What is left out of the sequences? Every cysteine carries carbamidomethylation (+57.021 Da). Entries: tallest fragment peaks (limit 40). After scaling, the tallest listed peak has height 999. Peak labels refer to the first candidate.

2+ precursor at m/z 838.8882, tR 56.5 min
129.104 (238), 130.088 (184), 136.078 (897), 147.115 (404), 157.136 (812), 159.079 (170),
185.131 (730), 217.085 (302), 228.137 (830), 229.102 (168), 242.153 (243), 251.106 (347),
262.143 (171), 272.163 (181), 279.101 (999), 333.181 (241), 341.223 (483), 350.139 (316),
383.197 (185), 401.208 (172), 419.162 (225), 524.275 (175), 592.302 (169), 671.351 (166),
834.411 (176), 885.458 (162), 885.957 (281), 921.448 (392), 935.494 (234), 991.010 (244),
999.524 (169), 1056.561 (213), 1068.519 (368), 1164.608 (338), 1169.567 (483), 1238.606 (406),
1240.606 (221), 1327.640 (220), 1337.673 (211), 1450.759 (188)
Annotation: 147.115 [y1 +K], 524.275 [y4 +DYV], 671.351 [y5 +F], 834.411 [y6 +Y], 921.448 [y7 +S], 1068.519 [y8 +F], 1169.567 [y9 +T], 1240.606 [y10 +A], 1327.640 [y11 +S], 279.101 [b2 +YD], 350.139 [b3 +A], 129.104 [y1-H2O], 130.088 [y1-NH3], 419.162 [b4-H2O], 251.106 [a2], 159.079 [internal AS], 136.078 [Y immonium]
Putative peptide: YDASATFSYFDYVK
Confidence in the match: 99%
Mass error: +12.7 ppm
Bonds covered: 10 of 13
Observed mass: 1675.762 Da
Residues the ladder does not order: Y1-D2, D11-V13
Likely also present: VQLVGDDLFVTNTEK/2 at m/z 839.45, with 228.137 [b2], 341.223 [b3], 592.302 [y5], 1238.606 [y11], 1337.673 [y12], 1450.759 [y13]

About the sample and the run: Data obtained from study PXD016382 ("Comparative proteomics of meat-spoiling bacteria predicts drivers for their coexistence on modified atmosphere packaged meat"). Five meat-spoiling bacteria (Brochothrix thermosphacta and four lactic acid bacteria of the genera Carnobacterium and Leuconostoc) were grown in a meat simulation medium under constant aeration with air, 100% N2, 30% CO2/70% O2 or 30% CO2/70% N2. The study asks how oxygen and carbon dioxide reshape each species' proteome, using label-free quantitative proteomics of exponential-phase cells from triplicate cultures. Experimental condition: material: bacterial cells; medium: meat simulation medium; time: exponential growth phase. Peptides were produced with trypsin as the protease. MS instrument: Q Exactive HF-X | fragmentation: HCD.